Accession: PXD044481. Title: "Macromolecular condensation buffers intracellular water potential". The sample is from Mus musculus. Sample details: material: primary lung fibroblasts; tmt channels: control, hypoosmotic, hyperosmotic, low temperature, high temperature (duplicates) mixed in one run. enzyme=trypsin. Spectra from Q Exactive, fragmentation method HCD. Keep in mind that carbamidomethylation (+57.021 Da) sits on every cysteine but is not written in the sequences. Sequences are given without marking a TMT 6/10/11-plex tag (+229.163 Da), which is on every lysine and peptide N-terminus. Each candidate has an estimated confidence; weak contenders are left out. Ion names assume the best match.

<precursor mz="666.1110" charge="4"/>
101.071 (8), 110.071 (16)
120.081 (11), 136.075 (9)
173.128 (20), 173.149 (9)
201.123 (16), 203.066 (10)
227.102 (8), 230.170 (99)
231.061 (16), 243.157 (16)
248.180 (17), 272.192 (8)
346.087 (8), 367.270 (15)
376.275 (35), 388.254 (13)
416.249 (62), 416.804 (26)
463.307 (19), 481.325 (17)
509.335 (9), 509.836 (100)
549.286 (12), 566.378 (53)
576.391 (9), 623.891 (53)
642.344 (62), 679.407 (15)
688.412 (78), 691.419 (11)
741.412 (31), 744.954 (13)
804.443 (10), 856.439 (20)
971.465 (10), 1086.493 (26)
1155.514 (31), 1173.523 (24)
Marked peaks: 376.275 y1 +K, 367.270 y2^2 +K, 416.804 y3^2 +V, 481.325 y4^2 +E, 509.836 y5^2 +G, 566.378 y6^2 +L, 623.891 y7^2 +D, 688.412 y8^2 +E, 744.954 y9^2 +I, 416.249 b1 +W, 642.344 b3 +PE, 741.412 b4 +V, 856.439 b5 +D, 971.465 b6 +D, 1086.493 b7 +D, 1173.523 b8 +S, 679.407 y8-18^2, 1155.514 b8-18, 388.254 a1, 173.128 int SI-28, 201.123 int SI, 203.066 int DS, 227.102 int PE, 231.061 int DD, 346.087 int DDD, 230.170 whole tag
Match: WPEVDDDSIEDLGEVKK - very high, 99%
PTMs: only the fixed ones; Chemical formula: C110[13C]12H192N23[15N]3O39; Share of listed intensity explained: 84%; Precursor neutral mass: 2660.415 Da